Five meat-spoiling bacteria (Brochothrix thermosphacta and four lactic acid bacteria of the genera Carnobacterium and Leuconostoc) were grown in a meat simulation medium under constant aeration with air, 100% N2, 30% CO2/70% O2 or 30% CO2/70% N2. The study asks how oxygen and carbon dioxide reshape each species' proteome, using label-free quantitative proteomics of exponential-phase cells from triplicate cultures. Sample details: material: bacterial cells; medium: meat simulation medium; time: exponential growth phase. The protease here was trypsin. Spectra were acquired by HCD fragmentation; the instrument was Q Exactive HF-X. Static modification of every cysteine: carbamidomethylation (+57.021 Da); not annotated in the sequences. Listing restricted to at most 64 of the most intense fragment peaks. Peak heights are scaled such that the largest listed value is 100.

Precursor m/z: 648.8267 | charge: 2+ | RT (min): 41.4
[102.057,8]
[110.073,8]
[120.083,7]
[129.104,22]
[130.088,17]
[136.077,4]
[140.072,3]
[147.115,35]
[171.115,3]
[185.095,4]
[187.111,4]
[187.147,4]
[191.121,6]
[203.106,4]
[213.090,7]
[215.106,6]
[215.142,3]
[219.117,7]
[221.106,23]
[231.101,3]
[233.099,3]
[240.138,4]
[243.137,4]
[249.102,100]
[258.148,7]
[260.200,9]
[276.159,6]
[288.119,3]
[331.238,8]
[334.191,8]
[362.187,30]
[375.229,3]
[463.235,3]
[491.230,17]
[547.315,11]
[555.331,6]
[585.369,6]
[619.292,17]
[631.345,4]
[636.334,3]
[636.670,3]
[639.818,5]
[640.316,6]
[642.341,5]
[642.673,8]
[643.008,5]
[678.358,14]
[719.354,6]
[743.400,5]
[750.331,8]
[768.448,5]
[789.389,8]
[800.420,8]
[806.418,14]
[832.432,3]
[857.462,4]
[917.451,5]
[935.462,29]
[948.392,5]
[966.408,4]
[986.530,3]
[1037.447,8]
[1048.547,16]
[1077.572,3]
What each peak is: 102.057 is imm(E) | 110.073 is imm(H) | 129.104 is y1-H2O | 130.088 is y1-NH3 | 147.115 is y1 | 215.142 is int(IE-CO) | 221.106 is a2 | 243.137 is int(IE) | 249.102 is b2 | 260.200 is y2 | 331.238 is y3 | 334.191 is a3 | 362.187 is b3 | 463.235 is a4 | 491.230 is b4 | 547.315 is y5 | 619.292 is b5 | 639.818 is parent-H2O 2+ | 640.316 is parent-NH3 2+ | 678.358 is y6 | 750.331 is b6 | 789.389 is y7-NH3 | 806.418 is y7 | 917.451 is y8-H2O | 935.462 is y8 | 948.392 is b8-H2O | 966.408 is b8 | 1037.447 is b9 | 1048.547 is y9
Top candidate: [Gln->pyro-Glu]-QHIEQMSEAIK
ID confidence: 0.99
Also possible: none close
Molecular formula: C55H89N15O19S
Precursor error: +16.1 ppm
Backbone bonds with an ion: 8 of 10
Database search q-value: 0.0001
Protein's organism: Carnobacterium maltaromaticum
Measured neutral mass: 1295.639 Da
Order taken from the database: Q1-H2, S7-E8